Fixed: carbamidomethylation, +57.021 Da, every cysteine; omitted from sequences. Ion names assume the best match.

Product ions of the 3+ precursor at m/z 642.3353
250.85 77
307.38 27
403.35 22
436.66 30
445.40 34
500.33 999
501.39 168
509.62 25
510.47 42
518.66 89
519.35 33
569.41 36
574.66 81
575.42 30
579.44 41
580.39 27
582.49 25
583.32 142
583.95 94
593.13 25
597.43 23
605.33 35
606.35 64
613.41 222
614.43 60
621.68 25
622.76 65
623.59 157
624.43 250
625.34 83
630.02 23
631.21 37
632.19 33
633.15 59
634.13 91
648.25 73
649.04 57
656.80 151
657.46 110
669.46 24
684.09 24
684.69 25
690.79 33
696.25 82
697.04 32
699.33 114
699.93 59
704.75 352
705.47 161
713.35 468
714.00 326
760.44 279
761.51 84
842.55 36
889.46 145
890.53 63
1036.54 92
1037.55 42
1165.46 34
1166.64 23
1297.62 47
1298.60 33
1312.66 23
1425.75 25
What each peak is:
* 403.35 = y3 +IDR
* 500.33 = y4 +P
* 250.85 = y4^2
* 613.41 = y5 +L
* 307.38 = y5^2
* 760.44 = y6 +F
* 842.55 = y14^2
* 669.46 = b6
* 1165.46 = b10
* 583.32 = b10^2
* 1312.66 = b11 +F
* 656.80 = b11^2
* 1425.75 = b12 +L
* 713.35 = b12^2
* 518.66 = y8^2 or b9^2
* 574.66 = b10-H2O^2 or b10-NH3^2
* 704.75 = b12-H2O^2 or b12-NH3^2
* 889.46 = y7 or b8
* 1036.54 = y8 or b9
* 501.39 = y4 isotope
* 614.43 = y5 isotope
* 761.51 = y6 isotope
* 1166.64 = b10 isotope
Proposed peptide: IKNANQGYFEFLPIDR
Assignment confidence: 0.99
Other contenders: nothing close
PTMs: none | Theoretical neutral mass: 1923.9843 Da | Mass error: -0.1 ppm | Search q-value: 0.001 | Organism: Borreliella burgdorferi

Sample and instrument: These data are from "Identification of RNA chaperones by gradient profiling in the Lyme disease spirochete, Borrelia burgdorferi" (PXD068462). Species sampled: Borreliella burgdorferi. Sample conditions: run type: fraction series; strain: B31-5A4; material: cell lysate; medium: BSK-II medium; extract: glycerol gradient 10-40% fraction; fraction: fraction 5. Protein digestion was performed with trypsin. The peptide ions were fragmented by CID; the mass spectrometer was LTQ Orbitrap Velos. Fragment masses are of low resolution, good to about 0.5 m/z.